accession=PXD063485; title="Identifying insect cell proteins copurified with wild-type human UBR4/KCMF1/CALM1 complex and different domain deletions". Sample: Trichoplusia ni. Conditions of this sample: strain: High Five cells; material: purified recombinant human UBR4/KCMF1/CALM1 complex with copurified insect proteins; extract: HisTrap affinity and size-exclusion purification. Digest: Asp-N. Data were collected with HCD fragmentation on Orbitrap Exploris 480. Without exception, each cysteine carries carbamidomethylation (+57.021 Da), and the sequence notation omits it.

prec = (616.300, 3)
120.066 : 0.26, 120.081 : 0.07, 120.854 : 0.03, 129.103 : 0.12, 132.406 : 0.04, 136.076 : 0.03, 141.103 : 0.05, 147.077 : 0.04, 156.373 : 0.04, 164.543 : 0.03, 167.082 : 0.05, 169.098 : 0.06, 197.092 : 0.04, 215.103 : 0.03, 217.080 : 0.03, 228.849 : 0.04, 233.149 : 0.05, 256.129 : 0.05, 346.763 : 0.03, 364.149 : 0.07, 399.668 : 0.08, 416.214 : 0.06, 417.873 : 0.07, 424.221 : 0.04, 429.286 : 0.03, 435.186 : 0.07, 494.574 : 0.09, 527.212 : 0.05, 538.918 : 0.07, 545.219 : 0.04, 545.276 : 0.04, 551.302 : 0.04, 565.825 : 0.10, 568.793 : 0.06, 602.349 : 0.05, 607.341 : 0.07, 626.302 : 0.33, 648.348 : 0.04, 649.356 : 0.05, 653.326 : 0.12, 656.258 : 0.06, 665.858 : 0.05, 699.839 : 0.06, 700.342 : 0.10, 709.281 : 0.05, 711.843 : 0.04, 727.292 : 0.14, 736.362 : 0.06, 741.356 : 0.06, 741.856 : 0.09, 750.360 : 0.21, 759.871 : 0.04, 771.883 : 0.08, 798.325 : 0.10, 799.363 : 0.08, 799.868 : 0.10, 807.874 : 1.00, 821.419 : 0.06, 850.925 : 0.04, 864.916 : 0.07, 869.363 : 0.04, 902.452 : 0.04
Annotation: 120.066 = y_1, 233.149 = y_2, 217.080 = b_2, 568.793 = b_9++, 626.302 = b_10++, 699.839 = b_11++, 750.360 = b_12++, 807.874 = b_13++, 741.356 = b_12-H2O++, 799.363 = b_13-NH3++, 364.149 = int. DFT, 527.212 = int. YDFT, 120.081 = immonium F, 136.076 = immonium Y, 700.342 = b_11++ M+1, 741.856 = b_12-H2O++ M+1, 799.868 = b_13-NH3++ M+1
Call: DTHHRVRAYDFTDLT (confidence 99%)
Modifications: none | Share of listed intensity explained: 50% | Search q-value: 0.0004 | Source protein: WD repeat-containing protein 26 (LOC113497806, A0A7E5VZ16) | Measured neutral mass: 1845.878 Da | Order not shown by the fragments: D1-T2, H3-Y9